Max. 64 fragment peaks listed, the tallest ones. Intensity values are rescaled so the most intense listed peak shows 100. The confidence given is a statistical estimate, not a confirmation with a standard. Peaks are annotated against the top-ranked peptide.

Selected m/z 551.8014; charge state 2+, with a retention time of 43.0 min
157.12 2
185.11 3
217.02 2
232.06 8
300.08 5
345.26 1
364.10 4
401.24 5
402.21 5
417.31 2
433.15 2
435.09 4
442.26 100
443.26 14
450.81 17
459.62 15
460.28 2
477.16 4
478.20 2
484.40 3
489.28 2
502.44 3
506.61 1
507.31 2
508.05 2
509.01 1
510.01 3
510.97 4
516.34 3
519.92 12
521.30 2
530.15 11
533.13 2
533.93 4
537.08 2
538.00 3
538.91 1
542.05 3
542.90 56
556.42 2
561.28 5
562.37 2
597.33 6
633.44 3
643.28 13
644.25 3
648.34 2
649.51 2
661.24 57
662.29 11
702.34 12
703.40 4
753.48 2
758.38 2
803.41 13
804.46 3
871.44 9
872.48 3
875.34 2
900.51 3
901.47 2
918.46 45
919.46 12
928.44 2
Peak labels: 185.11 b2; 232.06 y2; 300.08 b3; 401.24 b4; 402.21 y7++; 442.26 y4; 443.26 y4 13C; 450.81 y8-H2O++; 459.62 y8++; 516.34 y9++; 530.15 b5-H2O; 542.90 precursor-H2O++; 643.28 b6-H2O; 644.25 b6-H2O 13C; 661.24 b6; 662.29 b6 13C; 702.34 y6; 703.40 y6 13C; 758.38 b7; 803.41 y7; 804.46 y7 13C; 871.44 b8; 872.48 b8 13C; 918.46 y8; 919.46 y8 13C; 928.44 b9
Leading candidate: AIDTM(+15.99)IPIGR (99%)
PTMs: oxidation on M5
Elemental formula: C47H83N13O15S
Monoisotopic mass: 1101.5852 Da
Error: +2.7 ppm
Explained intensity: 80%
Bonds covered: 8 of 9
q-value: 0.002
Stretches of unproven order: M5-I6

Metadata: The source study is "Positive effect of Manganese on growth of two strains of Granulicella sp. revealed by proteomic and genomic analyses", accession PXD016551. The sample was sourced from Granulicella sp. Sample conditions: strain: WH15; genome: CP042596; material: cells (cytosolic protein extract); time: day 4 of growth; medium: PSYL5 medium. Protein cleavage by trypsin. The peptide ions were fragmented by CID; the mass spectrometer was LTQ Orbitrap Velos. Fragment tolerance: 0.5 m/z.